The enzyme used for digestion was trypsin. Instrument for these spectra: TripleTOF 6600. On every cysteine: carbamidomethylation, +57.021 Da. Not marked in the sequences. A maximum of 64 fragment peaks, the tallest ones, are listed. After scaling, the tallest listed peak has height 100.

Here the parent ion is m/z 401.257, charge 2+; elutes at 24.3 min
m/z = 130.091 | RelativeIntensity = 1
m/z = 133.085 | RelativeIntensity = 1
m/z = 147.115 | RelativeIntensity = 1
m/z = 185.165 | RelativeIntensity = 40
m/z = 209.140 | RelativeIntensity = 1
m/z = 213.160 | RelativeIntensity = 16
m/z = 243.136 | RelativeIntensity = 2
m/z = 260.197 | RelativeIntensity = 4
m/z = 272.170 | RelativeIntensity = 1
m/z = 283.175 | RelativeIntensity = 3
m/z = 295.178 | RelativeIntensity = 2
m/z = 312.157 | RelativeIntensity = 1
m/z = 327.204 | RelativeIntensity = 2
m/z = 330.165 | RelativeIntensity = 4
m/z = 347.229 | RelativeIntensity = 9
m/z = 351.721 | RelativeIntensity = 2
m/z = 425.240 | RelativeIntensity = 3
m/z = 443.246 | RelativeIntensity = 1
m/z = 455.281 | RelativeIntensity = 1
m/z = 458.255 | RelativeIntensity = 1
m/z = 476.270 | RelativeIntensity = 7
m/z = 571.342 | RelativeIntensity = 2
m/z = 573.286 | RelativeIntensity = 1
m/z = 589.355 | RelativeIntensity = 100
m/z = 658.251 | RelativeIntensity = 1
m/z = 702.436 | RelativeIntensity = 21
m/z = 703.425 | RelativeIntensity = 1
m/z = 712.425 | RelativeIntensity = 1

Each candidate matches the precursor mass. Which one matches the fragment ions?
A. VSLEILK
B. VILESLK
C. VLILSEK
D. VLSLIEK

Answer: B
Matched ions (b and y): 4 for A, 10 for B, 7 for C and 6 for D.

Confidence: 0.90
Next best: VLIESLK (0.10)
Fragment ions, assuming the first:
y1 147.12
y2 260.20
y3 347.23
y4 476.27
y5 589.36
y5++ 295.18
y6 702.44
y6++ 351.72
b2 213.16
b4 455.28
y4-H2O 458.26
y5-H2O 571.34
a2 185.17
LES-H2O internal 312.16
LES internal 330.17
ILES internal 443.25